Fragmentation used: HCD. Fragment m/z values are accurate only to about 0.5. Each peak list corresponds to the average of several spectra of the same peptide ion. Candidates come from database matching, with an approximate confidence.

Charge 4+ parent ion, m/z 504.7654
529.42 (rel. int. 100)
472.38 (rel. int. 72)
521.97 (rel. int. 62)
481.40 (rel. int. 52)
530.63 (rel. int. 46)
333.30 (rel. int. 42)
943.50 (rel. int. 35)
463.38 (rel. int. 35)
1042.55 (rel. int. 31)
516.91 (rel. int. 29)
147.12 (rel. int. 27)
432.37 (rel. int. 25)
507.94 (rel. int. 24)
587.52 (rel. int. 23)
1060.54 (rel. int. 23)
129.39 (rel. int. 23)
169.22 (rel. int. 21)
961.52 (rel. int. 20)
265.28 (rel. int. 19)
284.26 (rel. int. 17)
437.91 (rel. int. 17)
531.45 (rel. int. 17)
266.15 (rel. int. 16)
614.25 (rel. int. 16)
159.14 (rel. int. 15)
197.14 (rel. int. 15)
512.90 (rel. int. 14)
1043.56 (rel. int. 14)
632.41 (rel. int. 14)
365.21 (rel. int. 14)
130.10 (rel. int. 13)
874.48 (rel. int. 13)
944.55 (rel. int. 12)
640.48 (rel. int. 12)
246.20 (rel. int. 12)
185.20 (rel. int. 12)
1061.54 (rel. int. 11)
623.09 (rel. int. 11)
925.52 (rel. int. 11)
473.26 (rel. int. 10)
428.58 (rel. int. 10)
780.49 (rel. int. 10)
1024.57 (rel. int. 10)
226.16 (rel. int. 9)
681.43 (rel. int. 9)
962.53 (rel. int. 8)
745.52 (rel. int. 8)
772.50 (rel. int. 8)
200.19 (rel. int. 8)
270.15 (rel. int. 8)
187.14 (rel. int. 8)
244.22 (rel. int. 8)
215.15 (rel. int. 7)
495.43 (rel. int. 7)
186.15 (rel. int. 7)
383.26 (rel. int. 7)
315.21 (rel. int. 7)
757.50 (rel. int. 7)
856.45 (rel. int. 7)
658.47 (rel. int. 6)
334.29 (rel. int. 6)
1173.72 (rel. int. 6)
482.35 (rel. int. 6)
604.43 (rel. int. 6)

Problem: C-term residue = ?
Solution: K (lysine).

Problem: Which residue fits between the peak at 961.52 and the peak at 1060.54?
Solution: Difference 99.02, in line with valine (V) (residue mass 99.07).

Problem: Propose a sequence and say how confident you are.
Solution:
#1 ELHDHLESVLANEPVSVK - confident, 99%

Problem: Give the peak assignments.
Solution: y1 at 147.12 | a2 at 215.15 | y2 at 246.20 | y5^2 at 265.28 | y3-H2O at 315.21 | y3 at 333.30 | y4 at 432.37 | b7^2 at 437.91 | b8^2 at 481.40 | b4 at 495.43 | b9-H2O^2 at 521.97 | y5 at 529.42 | b10^2 at 587.52 | a5 at 604.43 | b11^2 at 623.09 | b5 at 632.41 | y6-H2O at 640.48 | y6 at 658.47 | b6 at 745.52 | y7 at 772.50 | b7-H2O at 856.45 | b7 at 874.48 | b8-H2O at 943.50 | b8-H2O M+1 at 944.55 | b8 at 961.52 | b8 M+1 at 962.53 | b9-H2O at 1042.55 | b9-H2O M+1 at 1043.56 | b9 at 1060.54 | b9 M+1 at 1061.54 | b10 at 1173.72

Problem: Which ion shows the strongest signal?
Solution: Ion: y5. m/z: 529.42. Corresponds to the last 5 residues (PVSVK), charge 1+.